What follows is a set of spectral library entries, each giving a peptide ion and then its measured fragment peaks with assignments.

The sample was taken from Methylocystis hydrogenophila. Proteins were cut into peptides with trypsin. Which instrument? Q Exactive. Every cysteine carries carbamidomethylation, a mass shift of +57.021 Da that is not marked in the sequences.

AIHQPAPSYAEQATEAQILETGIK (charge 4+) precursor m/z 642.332
185.128 [23] b2
199.108 [10]
200.103 [13] int QA
201.087 [11] int AE
231.098 [11] int TE
240.098 [11]
261.091 [10]
266.125 [14] int HQ
272.172 [50]
274.153 [9] b5(2+)
295.674 [34]
309.671 [16] b6(2+)
311.136 [10] int AEQ-H2O
317.219 [11] y3
322.187 [16] b3
329.145 [14] int AEQ
376.117 [18]
418.266 [36] y4
427.219 [9]
442.269 [12] y8-H2O(2+)
449.245 [15]
450.246 [42] b4
474.242 [9] b9-H2O(2+)
483.244 [15] b9(2+)
518.765 [10] b10(2+)
527.331 [14]
529.298 [9]
547.308 [52]
548.238 [9] int PSYAE
553.346 [41]
560.235 [12]
583.287 [12] b11(2+)
592.826 [32] y11-H2O(2+)
610.367 [83]
618.337 [47] b6
620.803 [19]
634.341 [11]
647.314 [11] b12(2+)
660.398 [100] y6
674.413 [9]
676.295 [10] int PSYAEQ
682.834 [9] b13(2+)
723.450 [28]
724.345 [10] b14-H2O(2+)
773.477 [72] y7
784.407 [13] b8-H2O
802.436 [20]
838.479 [43]
859.479 [31]
884.514 [18] y8-NH3
885.502 [8]
901.536 [31] y8
965.483 [15] b9
967.520 [39]
972.572 [33] y9
974.506 [50]
1036.521 [13] b10
1087.588 [21]
1098.560 [26]
1101.614 [15] y10
1165.565 [13] b11
1169.604 [9]
1202.662 [16] y11
1273.695 [9] y12
Est. probability: 0.99

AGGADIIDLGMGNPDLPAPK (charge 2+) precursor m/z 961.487
141.066 [3]
175.119 [4]
186.088 [13] b3
201.123 [5]
213.086 [3] int PD
226.156 [5] y2-H2O
244.093 [11] int GAD
244.166 [41] y2
257.125 [4] b4
272.161 [9]
301.115 [17] int GGAD
302.150 [4]
325.188 [4]
326.144 [17]
342.203 [4] int DII
354.141 [42] b5-H2O
357.180 [3]
372.151 [47] b5
373.220 [12]
385.244 [5]
396.191 [3]
412.257 [71] y4
414.198 [12]
439.230 [11]
440.213 [27] int NPDL
457.240 [38] a6
467.228 [18] b6-H2O
485.235 [48] b6
525.340 [33] y5
527.283 [3]
553.302 [9]
570.324 [12] a7
598.322 [19] b7
600.261 [5]
642.308 [3]
667.345 [4]
695.334 [4] b8-H2O
713.346 [23] b8
737.421 [42] y7
803.395 [8]
826.432 [5] b9
851.460 [11] y8
853.382 [9]
883.451 [4] b10
908.483 [38] y9
913.399 [4]
1002.485 [4]
1026.544 [12]
1027.552 [12]
1039.524 [21] y10
1061.497 [4]
1079.521 [3] y11-NH3
1096.546 [100] y11
1096.776 [4]
1110.000 [10]
1158.591 [4]
1185.549 [9] b13
1209.630 [33] y12
1298.611 [9]
1299.609 [12]
1306.634 [4] y13-H2O
1324.654 [83] y13
1437.737 [52] y14
1550.831 [5] y15
Est. probability: 0.99

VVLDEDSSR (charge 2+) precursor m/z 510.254
72.081 [44] immonium V
74.061 [1]
84.082 [2]
86.097 [100] immonium L/I
100.076 [1]
102.055 [3] immonium E
110.072 [3]
129.102 [1]
145.097 [3]
147.112 [2]
171.149 [70] a2
173.092 [4]
175.118 [3] y1
183.112 [5]
185.164 [1] int VL-CO
187.144 [2]
197.129 [1]
199.144 [33] b2
201.123 [16] int LD-CO
213.159 [1] int VL
215.139 [4]
229.118 [23] int LD
245.077 [4] int DE
248.161 [6]
262.151 [1] y2
268.165 [4]
276.167 [2]
316.155 [4]
316.657 [5]
349.183 [9] y3
358.161 [9] int LDE
367.182 [1]
414.717 [1]
464.210 [6] y4
491.247 [1]
548.268 [17]
589.331 [1]
593.252 [13] y5
631.304 [10]
632.305 [12]
661.352 [10]
689.328 [1]
708.156 [1]
708.279 [26] y6
732.344 [1]
733.360 [7]
772.383 [3]
790.390 [15]
803.353 [1] y7-H2O
821.363 [67] y7
846.435 [5]
887.406 [2]
905.422 [21]
920.428 [5] y8
Est. probability: 0.99

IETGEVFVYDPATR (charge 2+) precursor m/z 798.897
110.072 [4]
120.081 [4] immonium F
129.102 [10]
136.076 [19] immonium Y
159.076 [8] int TG
169.133 [3]
175.119 [9] y1
187.071 [8] int GE
197.128 [3]
207.113 [8]
215.139 [23] a2
229.118 [5] int EV
231.098 [3] int ET
235.108 [5]
243.134 [26] b2
247.145 [3] int VF
270.109 [4] int ETG-H2O
286.138 [7] int GEV
288.119 [22] int ETG
288.203 [22]
300.156 [3]
326.171 [3] b3-H2O
344.183 [6] b3
359.193 [3]
369.176 [4]
383.192 [3] b4-H2O
387.188 [9] int TGEV
399.152 [7]
401.204 [3] b4
417.161 [7] int ETGE
427.228 [5] y4-NH3
444.257 [100] y4
498.217 [5]
512.233 [5] b5-H2O
516.233 [7]
530.246 [10] b5
534.256 [4]
535.251 [3]
559.283 [10] y5
571.319 [8]
584.292 [3]
601.324 [3]
611.302 [4] b6-H2O
629.313 [4] b6
658.352 [8]
663.301 [3]
722.346 [37] y6
758.370 [3] b7-H2O
771.433 [3]
776.387 [3] b7
821.415 [35] y7
909.468 [3]
958.990 [3]
959.493 [5]
968.484 [74] y8
1067.552 [30] y9
1116.557 [6]
1160.563 [3]
1196.597 [6] y10
1197.621 [3]
1215.622 [3]
1253.617 [14] y11
1352.677 [3]
1354.666 [22] y12
Est. probability: 0.99

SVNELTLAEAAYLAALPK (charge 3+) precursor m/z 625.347
129.102 [12] y1-H2O
130.086 [12] y1-NH3
136.076 [59] immonium Y
136.085 [5]
143.117 [10]
147.113 [14] y1
157.134 [6] int LA-CO
159.113 [91] a2
173.129 [6]
175.119 [10]
185.128 [6] int LA
187.108 [23] b2
187.144 [7] int LT-CO
197.129 [5] int LT-H2O
201.087 [21] int AE
201.123 [6]
207.113 [6]
215.139 [11] int LT
226.155 [14] y2-H2O
229.119 [5]
244.093 [31] int NE
244.166 [100] y2
249.159 [11] int YL-CO
256.166 [16] int LAA
272.124 [10] int AEA
277.155 [6] int YL
348.192 [6] int AYL
357.179 [21] int NEL
357.249 [24] y3
367.234 [5]
381.177 [7]
414.728 [5]
419.228 [19] int AAYL
428.286 [18] y4
430.194 [13] b4
440.214 [12]
458.224 [9] int NELT
490.267 [15]
494.261 [5]
499.325 [46] y5
514.770 [5]
553.297 [6]
561.304 [13]
608.304 [11]
609.290 [5]
609.378 [6]
612.410 [53] y6
644.324 [5] b6
653.337 [12]
674.388 [6]
721.385 [5]
739.401 [19] b7-H2O
775.472 [59] y7
810.437 [12] b8-H2O
822.433 [5]
824.438 [6]
828.451 [9] b8
846.509 [38] y8
917.554 [29] y9
940.478 [5]
957.490 [5] b9
1028.528 [6] b10
1046.591 [18] y10
1117.624 [13] y11
Est. probability: 0.99

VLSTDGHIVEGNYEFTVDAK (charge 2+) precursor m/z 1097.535
175.119 [12]
185.165 [21] a2
213.160 [30] b2
218.150 [100] y2
308.170 [12] int GHI
316.150 [12] y3-NH3
333.177 [67] y3
375.199 [13]
432.247 [31] y4
498.192 [11]
533.295 [43] y5
539.284 [16]
611.276 [12]
680.362 [33] y6
682.351 [24] a7
692.329 [14] b7-H2O
703.395 [24]
710.346 [77] b7
725.347 [14]
757.855 [14] b14(2+)
795.435 [29] a8
805.409 [12] b8-H2O
809.403 [18] y7
811.394 [19] y14(2+)
823.435 [78] b8
827.429 [23]
839.510 [12]
839.912 [22] y15(2+)
840.396 [21]
897.417 [22] y16(2+)
897.920 [28] y16(2+) 13C
922.504 [58] b9
926.535 [12]
947.946 [22] y17(2+)
972.468 [14] y8
973.459 [6]
982.946 [12] y18-NH3(2+)
991.456 [38] y18(2+)
1048.005 [15] y19(2+)
1051.543 [36] b10
1080.031 [14]
1086.507 [10] y9
1088.553 [71]
1090.029 [10]
1143.535 [60] y10
1222.608 [17] b12
1254.571 [6] y11-H2O
1272.572 [62] y11
1371.645 [95] y12
1385.674 [14] b13
1484.726 [49] y13
1514.723 [24] b14
1515.706 [19]
1581.854 [47]
1654.848 [20]
1655.852 [30]
1661.768 [17] b15
1678.801 [15] y15
1745.830 [12]
1794.838 [11]
1819.965 [12]
1861.897 [11] b17
1976.941 [22] b18
1978.912 [15]
Est. probability: 0.99